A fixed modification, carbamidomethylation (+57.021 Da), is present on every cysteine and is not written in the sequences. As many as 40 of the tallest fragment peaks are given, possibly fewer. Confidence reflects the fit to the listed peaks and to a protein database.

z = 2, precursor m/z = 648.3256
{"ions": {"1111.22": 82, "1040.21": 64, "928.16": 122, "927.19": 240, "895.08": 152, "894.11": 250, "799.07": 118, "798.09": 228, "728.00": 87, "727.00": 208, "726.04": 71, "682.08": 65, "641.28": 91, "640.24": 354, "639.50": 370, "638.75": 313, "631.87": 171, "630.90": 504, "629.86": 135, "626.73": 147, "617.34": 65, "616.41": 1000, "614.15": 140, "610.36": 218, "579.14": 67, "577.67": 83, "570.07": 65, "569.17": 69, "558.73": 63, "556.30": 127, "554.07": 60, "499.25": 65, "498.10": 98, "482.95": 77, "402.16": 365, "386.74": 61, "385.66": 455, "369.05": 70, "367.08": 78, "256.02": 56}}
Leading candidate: LAALEASGTDGYK
Confidence: near certain
Modifications: none
Calculated monoisotopic mass: 1294.6405 Da
Bonds covered: 7 of 12
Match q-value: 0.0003
Stretches of unproven order: L1-A2, G8-D10, G11-K13
Fragment assignments:
256.02 b3
367.08 y3
369.05 b4
498.10 b5
556.30 y11^2
569.17 b6
639.50 prec-H2O^2
640.24 y6
641.28 y6 isotope
727.00 y7
728.00 y7 isotope
798.09 y8
799.07 y8 isotope
927.19 y9
928.16 y9 isotope
1040.21 y10
1111.22 y11

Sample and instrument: Digestion protease: trypsin. Fragment ions were generated by CID. Fragments were measured at unit resolution, so match them within 0.5 m/z.